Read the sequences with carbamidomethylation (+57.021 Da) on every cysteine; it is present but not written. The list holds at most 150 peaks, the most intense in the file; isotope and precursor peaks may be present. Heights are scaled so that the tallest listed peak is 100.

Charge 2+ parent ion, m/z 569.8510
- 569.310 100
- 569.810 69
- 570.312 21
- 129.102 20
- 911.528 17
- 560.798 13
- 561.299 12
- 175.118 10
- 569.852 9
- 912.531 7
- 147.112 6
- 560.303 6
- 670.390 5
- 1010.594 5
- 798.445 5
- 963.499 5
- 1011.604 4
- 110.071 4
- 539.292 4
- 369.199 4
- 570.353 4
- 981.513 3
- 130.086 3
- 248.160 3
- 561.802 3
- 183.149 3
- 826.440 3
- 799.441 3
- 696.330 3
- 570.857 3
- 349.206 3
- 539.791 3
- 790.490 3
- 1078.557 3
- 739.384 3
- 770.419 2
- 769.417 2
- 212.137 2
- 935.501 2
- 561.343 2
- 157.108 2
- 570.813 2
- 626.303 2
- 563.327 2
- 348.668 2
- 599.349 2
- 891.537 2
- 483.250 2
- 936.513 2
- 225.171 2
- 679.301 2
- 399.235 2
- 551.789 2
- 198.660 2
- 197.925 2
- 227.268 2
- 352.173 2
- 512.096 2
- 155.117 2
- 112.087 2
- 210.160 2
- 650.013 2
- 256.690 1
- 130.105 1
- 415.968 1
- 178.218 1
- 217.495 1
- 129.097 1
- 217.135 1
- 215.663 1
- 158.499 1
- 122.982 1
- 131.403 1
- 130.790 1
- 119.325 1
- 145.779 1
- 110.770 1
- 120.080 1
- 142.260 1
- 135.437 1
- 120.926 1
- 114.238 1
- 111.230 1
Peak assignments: 147.112 y1 +K, 248.160 y2 +T, 349.206 y3 +T, 599.349 y5 +HL, 670.390 y6 +A, 798.445 y7 +Q, 911.528 y8 +L, 1010.594 y9 +V, 790.490 b7, 891.537 b8 +T, 129.102 y1-H2O, 130.086 y1-NH3, 210.160 b2-H2O, 569.852 p++, 110.071 H immonium, 130.105 y1-H2O isotope, 570.353 p++ isotope, 570.857 p++ 2nd isotope, 799.441 y7 isotope, 912.531 y8 isotope, 1011.604 y9 isotope
First choice: KVLQAHLTTK, probability 0.99
Chemical formula: C51H91N15O14
Precursor mass error: +0.4 ppm
Intensity explained: 25%
Cleavages seen: 8 of 9
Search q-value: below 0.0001
Order taken from the database: H6-L7
Probable co-eluting peptide: RLELAGEGHR (2+), giving 175.118 y1, 369.199 y3, 399.235 b3, 626.303 y6, 739.384 y7, 769.417 b7, 826.440 b8, 963.499 b9, 981.513 y9

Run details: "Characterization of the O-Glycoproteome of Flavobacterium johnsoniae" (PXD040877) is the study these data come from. The sample was prepared from Flavobacterium johnsoniae UW101. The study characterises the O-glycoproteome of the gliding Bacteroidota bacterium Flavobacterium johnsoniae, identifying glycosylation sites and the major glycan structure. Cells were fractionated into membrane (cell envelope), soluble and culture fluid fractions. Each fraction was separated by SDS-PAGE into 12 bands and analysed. Sample conditions: strain: UW101; extract: SDS-PAGE gel bands, trypsin digest. Peptides were generated by digestion with trypsin. Instrument for these spectra: Orbitrap Fusion Lumos.